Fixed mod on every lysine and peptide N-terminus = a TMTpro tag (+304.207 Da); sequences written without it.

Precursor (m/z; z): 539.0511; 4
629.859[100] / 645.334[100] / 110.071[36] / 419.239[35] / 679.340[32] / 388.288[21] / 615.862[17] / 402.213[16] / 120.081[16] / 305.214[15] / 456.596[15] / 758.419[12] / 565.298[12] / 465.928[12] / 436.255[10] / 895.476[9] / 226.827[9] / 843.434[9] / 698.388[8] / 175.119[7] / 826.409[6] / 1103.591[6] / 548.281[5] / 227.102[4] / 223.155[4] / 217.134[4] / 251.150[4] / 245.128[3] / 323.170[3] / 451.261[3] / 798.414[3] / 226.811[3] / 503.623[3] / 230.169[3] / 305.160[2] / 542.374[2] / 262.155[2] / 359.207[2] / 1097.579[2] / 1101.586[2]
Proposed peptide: MENFKHLPEPFR (prob. 0.99)
Molecular formula: C87[13C]14H155N21[15N]4O24S; Error: +0.2 ppm; Explained intensity: 83%; Bond coverage: 10 of 11; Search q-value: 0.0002; Residues whose order the peaks leave open: P10-F11
Assigned peaks: 110.071 is imm H, 120.081 is imm F, 175.119 is y1, 217.134 is int. PF-28, 223.155 is int. HL-28, 227.102 is int. PE, 245.128 is int. PF, 251.150 is int. HL, 305.160 is y2-17, 305.214 is cleaved tag, 323.170 is y5(2+), 402.213 is y3-17, 419.239 is y3, 436.255 is b1, 465.928 is b6(3+), 503.623 is b7(3+), 548.281 is y4, 565.298 is b2, 629.859 is b5(2+), 645.334 is y5, 679.340 is b3, 698.388 is b6(2+), 758.419 is y6, 798.414 is a4, 826.409 is b4, 895.476 is y7

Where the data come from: The sample was digested using trypsin. Instrument of acquisition: Orbitrap Fusion Lumos.